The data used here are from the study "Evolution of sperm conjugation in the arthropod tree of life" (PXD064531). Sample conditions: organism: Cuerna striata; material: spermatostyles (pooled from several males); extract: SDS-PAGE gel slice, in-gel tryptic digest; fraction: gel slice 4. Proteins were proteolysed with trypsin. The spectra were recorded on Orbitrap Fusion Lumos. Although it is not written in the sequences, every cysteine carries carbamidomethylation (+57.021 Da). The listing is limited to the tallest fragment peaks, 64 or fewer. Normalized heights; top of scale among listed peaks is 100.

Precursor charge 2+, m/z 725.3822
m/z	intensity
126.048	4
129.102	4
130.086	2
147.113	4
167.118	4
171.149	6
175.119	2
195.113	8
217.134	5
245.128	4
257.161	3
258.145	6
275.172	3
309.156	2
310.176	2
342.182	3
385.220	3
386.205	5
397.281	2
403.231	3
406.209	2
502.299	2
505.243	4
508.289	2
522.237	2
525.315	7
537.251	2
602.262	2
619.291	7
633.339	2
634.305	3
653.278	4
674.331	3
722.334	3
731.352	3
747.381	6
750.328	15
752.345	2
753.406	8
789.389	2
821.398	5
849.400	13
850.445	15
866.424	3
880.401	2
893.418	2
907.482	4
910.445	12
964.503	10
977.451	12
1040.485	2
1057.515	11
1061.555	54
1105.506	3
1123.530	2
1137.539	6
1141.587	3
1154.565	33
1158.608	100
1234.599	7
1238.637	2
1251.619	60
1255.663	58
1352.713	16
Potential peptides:
* VVPPFYNMVQQK (99%)
Modified residues: none
Elemental formula: C68H104N16O17S
Calculated mass: 1448.7486 Da
Mass error: +0.9 ppm
Matched intensity: 37%
Cleavages seen: 10 of 11
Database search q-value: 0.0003
From protein: Peptidase A1 domain-containing protein (g.33606, A0A1B6GQU6)
Position in protein: 189-200
Neutral mass: 1448.750 Da
Stretches of unproven order: none
What each peak is: {"1251.619": "y10", "1154.565": "y9", "750.328": "int PPFYNM", "910.445": "y7", "1057.515": "y8", "619.291": "int PPFYN", "1234.599": "y10-NH3", "171.149": "a2", "747.381": "y6", "1137.539": "y9-NH3", "258.145": "y2-NH3", "386.205": "y3-NH3", "129.102": "y1-H2O", "147.113": "y1", "653.278": "int PFYNM", "505.243": "int PPFY", "385.220": "y3-H2O", "275.172": "y2", "257.161": "y2-H2O", "342.182": "int PPF", "403.231": "y3", "752.345": "int PFYNMV", "502.299": "y4", "522.237": "int PFYN", "893.418": "y7-NH3", "633.339": "y5", "1040.485": "y8-NH3", "130.086": "y1-NH3"}